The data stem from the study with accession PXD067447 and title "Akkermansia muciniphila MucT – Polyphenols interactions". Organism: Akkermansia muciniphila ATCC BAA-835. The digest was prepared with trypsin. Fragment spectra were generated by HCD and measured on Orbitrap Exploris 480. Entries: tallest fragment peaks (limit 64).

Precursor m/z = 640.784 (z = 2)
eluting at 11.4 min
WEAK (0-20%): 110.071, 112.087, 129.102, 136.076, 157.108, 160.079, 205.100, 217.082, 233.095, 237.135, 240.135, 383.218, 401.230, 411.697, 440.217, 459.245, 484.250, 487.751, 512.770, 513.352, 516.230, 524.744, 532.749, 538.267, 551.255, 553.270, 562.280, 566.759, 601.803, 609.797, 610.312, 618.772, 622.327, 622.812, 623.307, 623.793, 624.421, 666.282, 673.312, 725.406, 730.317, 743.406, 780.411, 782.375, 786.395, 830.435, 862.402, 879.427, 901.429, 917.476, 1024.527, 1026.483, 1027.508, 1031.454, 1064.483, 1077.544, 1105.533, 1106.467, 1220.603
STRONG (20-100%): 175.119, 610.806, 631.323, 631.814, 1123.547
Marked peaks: 175.12 -> y1; 1106.47 -> b10; 157.11 -> y1-H2O; 516.23 -> y9-NH3^2+; 551.26 -> y5; 1031.45 -> y9-NH3; 730.32 -> b6; 524.74 -> y9^2+; 112.09 -> imm. R-NH3; 205.10 -> a2; 411.70 -> y7^2+; 484.25 -> int TPER; 666.28 -> y6; 233.10 -> b2; 566.76 -> y10-NH3^2+
Best match: MTPERDGGFDR (fairly high)
Modified residues: none
Theoretical neutral mass: 1279.5615 Da
Backbone bonds with an ion: 5 of 10
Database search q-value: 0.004
Source protein: Transcriptional regulator, AsnC family (Amuc_1770, B2UMN2)
Position in protein: 70-80
Organism: Akkermansia muciniphila
Residues whose order the peaks leave open: M1-T2, P3-E4, G7-D10
Probably co-isolated: RPFPPGQHGMR (2+, m/z 640.33): 401.23 -> b3; 780.41 -> b7; 782.38 -> y7; 879.43 -> y8; 917.48 -> b8; 1105.53 -> b10; 1123.55 -> y10